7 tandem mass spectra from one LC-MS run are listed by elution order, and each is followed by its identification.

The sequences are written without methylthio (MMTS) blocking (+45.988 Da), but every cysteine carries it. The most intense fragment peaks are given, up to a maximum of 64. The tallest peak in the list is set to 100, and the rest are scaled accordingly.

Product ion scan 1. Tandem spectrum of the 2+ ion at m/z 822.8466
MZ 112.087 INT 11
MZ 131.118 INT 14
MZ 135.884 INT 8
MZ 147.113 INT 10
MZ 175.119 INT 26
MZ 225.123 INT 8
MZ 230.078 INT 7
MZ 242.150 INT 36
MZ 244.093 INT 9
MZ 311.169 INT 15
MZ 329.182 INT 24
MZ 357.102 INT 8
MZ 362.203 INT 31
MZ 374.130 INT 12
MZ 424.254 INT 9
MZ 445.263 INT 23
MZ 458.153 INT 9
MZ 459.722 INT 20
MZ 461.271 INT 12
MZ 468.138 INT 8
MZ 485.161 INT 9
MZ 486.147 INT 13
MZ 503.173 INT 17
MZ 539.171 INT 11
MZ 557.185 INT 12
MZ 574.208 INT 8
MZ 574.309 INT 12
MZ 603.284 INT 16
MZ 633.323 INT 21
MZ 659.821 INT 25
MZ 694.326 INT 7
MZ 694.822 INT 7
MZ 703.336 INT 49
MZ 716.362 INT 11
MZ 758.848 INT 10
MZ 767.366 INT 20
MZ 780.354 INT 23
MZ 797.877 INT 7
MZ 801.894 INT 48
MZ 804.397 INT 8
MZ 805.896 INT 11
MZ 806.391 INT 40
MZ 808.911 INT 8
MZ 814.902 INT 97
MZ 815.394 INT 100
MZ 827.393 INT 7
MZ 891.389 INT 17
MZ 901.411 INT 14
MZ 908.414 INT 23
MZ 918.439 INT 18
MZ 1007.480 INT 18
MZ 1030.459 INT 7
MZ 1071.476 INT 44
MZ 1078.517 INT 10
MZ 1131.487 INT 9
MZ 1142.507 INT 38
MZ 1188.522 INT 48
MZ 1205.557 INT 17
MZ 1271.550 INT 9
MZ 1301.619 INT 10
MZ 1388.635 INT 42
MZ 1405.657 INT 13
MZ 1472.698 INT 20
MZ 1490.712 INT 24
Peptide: SGDNEAYQM(ox)GDVSQK
Confidence: confident
Modifications: oxidation on M9; Formula: C65H101N19O29S; Calculated mass: 1643.6733 Da
Marked peaks: y1 at 147.11 | b4-NH3 at 357.10 | y3 at 362.20 | b4 at 374.13 | y4 at 461.27 | b5-H2O at 485.16 | b5-NH3 at 486.15 | b5 at 503.17 | b6-NH3 at 557.19 | b6 at 574.21 | y6 at 633.32 | y7 at 780.35 | y8-NH3 at 891.39 | y8 at 908.41 | y9-CH4SO at 1007.48 | y9 at 1071.48 | y10-CH4SO at 1078.52 | y10 at 1142.51 | y11 at 1271.55

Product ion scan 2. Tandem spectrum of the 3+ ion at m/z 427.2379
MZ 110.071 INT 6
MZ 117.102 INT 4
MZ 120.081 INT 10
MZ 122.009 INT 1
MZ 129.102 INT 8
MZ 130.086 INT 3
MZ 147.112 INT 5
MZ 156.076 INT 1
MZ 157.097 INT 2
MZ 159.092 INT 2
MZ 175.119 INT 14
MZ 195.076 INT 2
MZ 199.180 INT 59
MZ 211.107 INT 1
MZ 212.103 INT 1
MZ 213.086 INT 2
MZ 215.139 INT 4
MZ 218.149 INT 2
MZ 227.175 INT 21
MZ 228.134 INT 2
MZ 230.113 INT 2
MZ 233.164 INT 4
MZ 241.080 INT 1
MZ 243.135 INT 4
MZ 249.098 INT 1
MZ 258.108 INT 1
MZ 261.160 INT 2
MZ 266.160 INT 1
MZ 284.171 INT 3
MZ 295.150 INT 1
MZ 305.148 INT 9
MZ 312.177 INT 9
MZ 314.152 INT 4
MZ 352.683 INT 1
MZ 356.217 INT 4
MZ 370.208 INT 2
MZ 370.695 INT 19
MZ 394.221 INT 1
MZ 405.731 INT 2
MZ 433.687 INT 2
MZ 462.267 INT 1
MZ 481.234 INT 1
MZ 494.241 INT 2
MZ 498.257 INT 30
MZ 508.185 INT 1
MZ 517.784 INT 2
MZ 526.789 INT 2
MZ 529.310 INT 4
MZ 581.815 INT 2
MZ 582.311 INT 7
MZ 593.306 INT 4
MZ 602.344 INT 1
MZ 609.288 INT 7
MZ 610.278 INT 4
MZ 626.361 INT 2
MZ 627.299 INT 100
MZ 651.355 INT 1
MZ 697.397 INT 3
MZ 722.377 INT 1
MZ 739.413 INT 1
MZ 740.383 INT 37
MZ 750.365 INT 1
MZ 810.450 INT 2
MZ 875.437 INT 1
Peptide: VQELAHELAAAK
Confidence: fairly confident
Modifications: none; Formula: C56H94N16O18; Calculated mass: 1278.6932 Da
Marked peaks: H immonium at 110.07 | y1-H2O at 129.10 | y1-NH3 at 130.09 | y1 at 147.11 | b2-NH3 at 211.11 | y2 at 218.15 | b2 at 228.13 | y7^2 at 370.21 | y8^2 at 405.73 | y9^2 at 462.27 | y10-H2O^2 at 517.78 | y10^2 at 526.79 | y11-H2O^2 at 581.82 | y11-NH3^2 at 582.31 | y6 at 602.34 | y7-NH3 at 722.38 | y7 at 739.41 | y8 at 810.45

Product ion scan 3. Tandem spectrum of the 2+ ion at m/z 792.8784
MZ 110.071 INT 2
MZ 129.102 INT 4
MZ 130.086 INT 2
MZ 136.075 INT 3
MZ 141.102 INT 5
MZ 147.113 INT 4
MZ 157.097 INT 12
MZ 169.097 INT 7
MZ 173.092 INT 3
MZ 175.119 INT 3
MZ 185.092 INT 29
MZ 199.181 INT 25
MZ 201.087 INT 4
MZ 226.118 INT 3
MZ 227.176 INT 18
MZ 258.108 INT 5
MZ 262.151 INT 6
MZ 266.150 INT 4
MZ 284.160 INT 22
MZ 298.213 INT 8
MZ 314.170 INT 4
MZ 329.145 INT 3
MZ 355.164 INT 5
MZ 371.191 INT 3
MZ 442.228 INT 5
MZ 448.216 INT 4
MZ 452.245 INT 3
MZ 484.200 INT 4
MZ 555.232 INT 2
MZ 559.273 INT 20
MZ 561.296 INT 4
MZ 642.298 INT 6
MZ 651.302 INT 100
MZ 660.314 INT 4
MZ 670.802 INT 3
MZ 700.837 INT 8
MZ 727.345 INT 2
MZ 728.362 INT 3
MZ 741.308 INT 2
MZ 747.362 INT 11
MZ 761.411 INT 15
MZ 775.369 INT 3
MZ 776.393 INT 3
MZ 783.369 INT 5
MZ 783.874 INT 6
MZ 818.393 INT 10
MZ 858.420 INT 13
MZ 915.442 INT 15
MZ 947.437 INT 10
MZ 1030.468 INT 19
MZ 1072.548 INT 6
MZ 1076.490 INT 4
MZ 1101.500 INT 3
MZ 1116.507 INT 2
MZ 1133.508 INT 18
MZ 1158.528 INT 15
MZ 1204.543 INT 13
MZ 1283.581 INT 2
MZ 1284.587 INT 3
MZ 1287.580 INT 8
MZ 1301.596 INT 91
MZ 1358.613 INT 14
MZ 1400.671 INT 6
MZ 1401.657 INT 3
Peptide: SPVPAGEEAGELGESR
Confidence: confident
Modifications: none; Formula: C65H105N19O27; Calculated mass: 1583.7427 Da
Marked peaks: internal-PA-CO at 141.10 | a2 at 157.10 | internal-PA at 169.10 | internal-EA-CO at 173.09 | y1 at 175.12 | b2 at 185.09 | internal-EA at 201.09 | internal-PAG at 226.12 | internal-AGE at 258.11 | y2 at 262.15 | b3-H2O at 266.15 | b3 at 284.16 | internal-PAGE at 355.16 | internal-AGEL at 371.19 | y4 at 448.22 | b5 at 452.25 | internal-PAGEE at 484.20 | y5 at 561.30 | y13-H2O^2 at 642.30 | y13^2 at 651.30 | y14^2 at 700.84 | y7 at 747.36 | precursor-H2O^2 at 783.87 | y8 at 818.39 | y9 at 947.44 | y10 at 1076.49 | y11 at 1133.51 | y12 at 1204.54 | y13-H2O at 1283.58 | y13-H2O 13C at 1284.59 | y13 at 1301.60 | y14 at 1400.67

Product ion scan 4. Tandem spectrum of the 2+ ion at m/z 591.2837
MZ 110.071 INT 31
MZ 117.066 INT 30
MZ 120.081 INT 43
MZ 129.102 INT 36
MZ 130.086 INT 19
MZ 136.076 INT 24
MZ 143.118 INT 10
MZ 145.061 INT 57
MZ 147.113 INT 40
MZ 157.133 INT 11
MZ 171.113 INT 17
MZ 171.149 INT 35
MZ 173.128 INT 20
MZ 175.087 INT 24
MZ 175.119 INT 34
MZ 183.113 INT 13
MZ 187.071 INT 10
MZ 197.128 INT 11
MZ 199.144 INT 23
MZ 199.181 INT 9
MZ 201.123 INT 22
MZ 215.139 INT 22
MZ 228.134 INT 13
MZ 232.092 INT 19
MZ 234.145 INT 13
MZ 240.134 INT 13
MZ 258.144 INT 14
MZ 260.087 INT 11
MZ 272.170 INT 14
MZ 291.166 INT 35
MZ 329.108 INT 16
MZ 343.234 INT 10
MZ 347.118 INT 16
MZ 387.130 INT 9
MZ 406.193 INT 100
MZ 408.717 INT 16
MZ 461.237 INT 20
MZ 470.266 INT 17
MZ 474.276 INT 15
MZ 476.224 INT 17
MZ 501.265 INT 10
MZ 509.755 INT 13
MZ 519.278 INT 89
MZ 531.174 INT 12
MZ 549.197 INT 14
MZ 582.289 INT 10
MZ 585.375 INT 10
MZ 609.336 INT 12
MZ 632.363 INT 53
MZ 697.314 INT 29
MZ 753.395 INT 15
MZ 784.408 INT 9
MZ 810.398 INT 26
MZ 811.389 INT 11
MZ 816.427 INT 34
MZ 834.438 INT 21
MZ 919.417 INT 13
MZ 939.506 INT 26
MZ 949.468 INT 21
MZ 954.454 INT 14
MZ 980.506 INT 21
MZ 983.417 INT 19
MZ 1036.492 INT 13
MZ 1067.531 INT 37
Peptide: VVAACAM(ox)PVMK
Confidence: fairly confident
Modifications: oxidation on M7; Formula: C49H88N12O13S4; Calculated mass: 1180.5477 Da
Marked peaks: y1-H2O at 129.10 | y1-NH3 at 130.09 | y1 at 147.11 | a2 at 171.15 | b2 at 199.14 | y4 at 474.28 | y9-CH4SO at 919.42 | y9 at 983.42

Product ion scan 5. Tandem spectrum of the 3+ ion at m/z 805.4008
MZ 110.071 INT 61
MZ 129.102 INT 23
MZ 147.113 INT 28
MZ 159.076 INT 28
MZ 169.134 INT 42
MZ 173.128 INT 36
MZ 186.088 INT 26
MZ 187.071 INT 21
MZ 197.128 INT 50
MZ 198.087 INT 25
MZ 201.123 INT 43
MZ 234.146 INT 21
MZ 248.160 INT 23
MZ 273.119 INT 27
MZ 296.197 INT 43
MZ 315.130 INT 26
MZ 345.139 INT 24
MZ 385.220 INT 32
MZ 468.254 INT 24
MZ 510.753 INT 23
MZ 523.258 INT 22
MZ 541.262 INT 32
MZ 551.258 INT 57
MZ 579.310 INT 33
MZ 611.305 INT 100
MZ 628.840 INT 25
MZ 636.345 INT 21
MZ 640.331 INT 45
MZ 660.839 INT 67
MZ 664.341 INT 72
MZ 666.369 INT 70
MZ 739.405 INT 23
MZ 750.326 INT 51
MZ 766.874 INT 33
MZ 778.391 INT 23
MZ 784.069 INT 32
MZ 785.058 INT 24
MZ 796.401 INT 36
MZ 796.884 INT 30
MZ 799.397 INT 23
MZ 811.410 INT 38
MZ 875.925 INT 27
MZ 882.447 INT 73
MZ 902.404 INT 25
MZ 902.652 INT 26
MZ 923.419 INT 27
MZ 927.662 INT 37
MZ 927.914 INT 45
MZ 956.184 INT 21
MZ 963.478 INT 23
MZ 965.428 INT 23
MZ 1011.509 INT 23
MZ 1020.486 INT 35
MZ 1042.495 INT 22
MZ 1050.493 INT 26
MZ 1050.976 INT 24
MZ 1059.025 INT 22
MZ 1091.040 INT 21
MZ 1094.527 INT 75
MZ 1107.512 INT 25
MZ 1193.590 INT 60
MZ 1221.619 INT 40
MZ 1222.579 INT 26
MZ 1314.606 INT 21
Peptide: GGAEVHIFAPDVPQM(ox)HVIDHTK
Confidence: confident
Modifications: oxidation on M15; Formula: C107H164N30O32S; Calculated mass: 2413.1849 Da
Marked peaks: H immonium at 110.07 | y1-H2O at 129.10 | y1 at 147.11 | b3 at 186.09 | y2 at 248.16 | b4 at 315.13 | y3 at 385.22 | a6 at 523.26 | b6 at 551.26 | y10-CH4SO^2 at 579.31 | y10^2 at 611.31 | y11-CH4SO^2 at 628.84 | a7 at 636.35 | y11^2 at 660.84 | b7 at 664.34 | y13^2 at 766.87 | precursor-CH4SO^3 at 784.07 | precursor-H2O^3 at 799.40 | b8 at 811.41 | y15^2 at 875.93 | b9 at 882.45 | b11 at 1094.53 | b12 at 1193.59

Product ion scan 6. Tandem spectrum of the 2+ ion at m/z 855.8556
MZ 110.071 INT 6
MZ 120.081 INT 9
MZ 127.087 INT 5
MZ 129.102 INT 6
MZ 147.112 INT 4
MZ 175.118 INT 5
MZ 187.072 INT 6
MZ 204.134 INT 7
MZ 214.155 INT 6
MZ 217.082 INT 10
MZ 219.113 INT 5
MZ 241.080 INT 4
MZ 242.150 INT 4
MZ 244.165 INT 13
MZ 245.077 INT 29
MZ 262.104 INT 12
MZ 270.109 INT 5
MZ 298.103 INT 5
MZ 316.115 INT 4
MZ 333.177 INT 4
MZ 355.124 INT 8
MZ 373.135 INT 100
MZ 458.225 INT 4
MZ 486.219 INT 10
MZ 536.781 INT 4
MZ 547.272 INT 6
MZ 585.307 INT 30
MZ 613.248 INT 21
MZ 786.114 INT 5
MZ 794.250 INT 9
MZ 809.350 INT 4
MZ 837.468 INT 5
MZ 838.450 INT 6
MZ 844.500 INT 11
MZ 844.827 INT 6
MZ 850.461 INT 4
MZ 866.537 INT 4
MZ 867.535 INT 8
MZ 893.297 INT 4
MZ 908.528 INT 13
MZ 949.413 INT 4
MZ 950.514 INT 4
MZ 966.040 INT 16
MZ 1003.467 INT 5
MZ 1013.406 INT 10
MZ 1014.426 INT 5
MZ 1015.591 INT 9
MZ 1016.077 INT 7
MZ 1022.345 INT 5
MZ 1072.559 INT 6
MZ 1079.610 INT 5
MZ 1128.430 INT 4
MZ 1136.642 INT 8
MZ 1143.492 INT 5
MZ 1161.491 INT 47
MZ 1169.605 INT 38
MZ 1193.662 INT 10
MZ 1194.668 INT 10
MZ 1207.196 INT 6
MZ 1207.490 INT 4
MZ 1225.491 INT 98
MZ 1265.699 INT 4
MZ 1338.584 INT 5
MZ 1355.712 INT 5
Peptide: DEQIPDGM(ox)CIDVEGK
Confidence: confident
Modifications: oxidation on M8; Formula: C68H111N17O28S3; Calculated mass: 1709.6947 Da
Marked peaks: y1-H2O at 129.10 | y1 at 147.11 | internal-EG at 187.07 | y2 at 204.13 | internal-QI-CO at 214.16 | a2 at 217.08 | internal-QI at 242.15 | b2 at 245.08 | internal-PDG at 270.11 | y3 at 333.18 | b3-H2O at 355.12 | b3 at 373.14 | a4 at 458.23 | b4 at 486.22 | y5 at 547.27 | y11^2 at 613.25 | y7 at 809.35 | y9-CH4SO at 949.41 | y9 at 1013.41 | y10 at 1128.43 | y11-CH4SO at 1161.49 | y11-H2O at 1207.49 | y11 at 1225.49 | y12 at 1338.58
Probable co-eluting peptide: FAVELEGEQPISVPPSTNHVVYR/3 at m/z 856.78, with y1 at 175.12 | b2 at 219.11 | b9 at 1003.47 | y9 at 1072.56 | y10 at 1169.61 | y12 at 1355.71

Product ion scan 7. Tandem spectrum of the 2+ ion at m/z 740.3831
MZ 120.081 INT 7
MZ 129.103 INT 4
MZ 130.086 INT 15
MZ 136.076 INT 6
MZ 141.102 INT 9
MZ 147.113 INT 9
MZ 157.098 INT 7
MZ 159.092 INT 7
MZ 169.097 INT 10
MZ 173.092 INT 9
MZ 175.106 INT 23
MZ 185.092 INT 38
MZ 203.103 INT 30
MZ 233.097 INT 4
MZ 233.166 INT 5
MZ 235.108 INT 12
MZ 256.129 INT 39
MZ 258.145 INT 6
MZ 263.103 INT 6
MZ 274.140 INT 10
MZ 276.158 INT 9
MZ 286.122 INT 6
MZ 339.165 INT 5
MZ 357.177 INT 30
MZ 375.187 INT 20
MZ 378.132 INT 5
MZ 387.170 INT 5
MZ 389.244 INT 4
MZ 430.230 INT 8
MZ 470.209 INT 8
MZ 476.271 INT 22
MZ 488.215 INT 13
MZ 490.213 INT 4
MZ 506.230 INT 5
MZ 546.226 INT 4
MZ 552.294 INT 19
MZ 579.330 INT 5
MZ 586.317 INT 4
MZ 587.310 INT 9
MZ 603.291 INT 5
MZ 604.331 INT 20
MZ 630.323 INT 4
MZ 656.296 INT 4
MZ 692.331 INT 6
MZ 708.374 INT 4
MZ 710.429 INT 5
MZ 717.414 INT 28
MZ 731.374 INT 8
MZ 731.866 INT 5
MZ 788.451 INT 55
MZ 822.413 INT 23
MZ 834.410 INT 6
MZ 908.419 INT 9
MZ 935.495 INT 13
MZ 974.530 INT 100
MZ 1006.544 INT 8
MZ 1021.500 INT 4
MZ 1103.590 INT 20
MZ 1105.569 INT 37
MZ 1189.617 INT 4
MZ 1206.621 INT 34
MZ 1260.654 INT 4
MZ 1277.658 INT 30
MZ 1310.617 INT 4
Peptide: TTATMWALQSIEK
Confidence: confident
Modifications: none; Formula: C65H106N16O21S; Calculated mass: 1478.7439 Da
Marked peaks: y1-H2O at 129.10 | y1-NH3 at 130.09 | y1 at 147.11 | W immonium at 159.09 | internal-TA at 173.09 | a2 at 175.11 | b2-H2O at 185.09 | b2 at 203.10 | internal-TM at 233.10 | b3-H2O at 256.13 | y2-H2O at 258.15 | b3 at 274.14 | y2 at 276.16 | b4-H2O at 357.18 | b4 at 375.19 | y3 at 389.24 | y4 at 476.27 | b5-H2O at 488.22 | internal-ATMW at 490.21 | b5 at 506.23 | y5-H2O at 586.32 | y5-NH3 at 587.31 | y5 at 604.33 | y11-H2O^2 at 630.32 | y6 at 717.41 | precursor-H2O^2 at 731.37 | precursor-NH3^2 at 731.87 | y7 at 788.45 | y8 at 974.53 | y9 at 1105.57 | y10 at 1206.62 | y11 at 1277.66
Probable co-eluting peptide: DFDPAINEYIQR/2 at m/z 740.86, with b2 at 263.10 | b3 at 378.13 | y4 at 579.33 | y6 at 822.41 | y7 at 935.50 | y9 at 1103.59

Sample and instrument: The sample under study is from Rattus norvegicus. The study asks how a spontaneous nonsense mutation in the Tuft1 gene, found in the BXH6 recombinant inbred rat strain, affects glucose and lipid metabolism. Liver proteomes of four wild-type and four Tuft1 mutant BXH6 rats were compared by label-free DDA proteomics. Liver powder solubilised in 1% SDS, reduced with TCEP, alkylated with MMTS, SP4 cleanup, Lys-C/trypsin digestion, C18 desalting; 50 cm C18 nanoLC, 120 min gradient, Orbitrap Exploris 480 DDA with FAIMS (-40/-60 V). Conditions of this sample: strain: BXH6 recombinant inbred; material: liver; genotype: Tuft1 nonsense mutant. Digestion was done with trypsin. MS/MS on Orbitrap Exploris 480, fragmentation by HCD.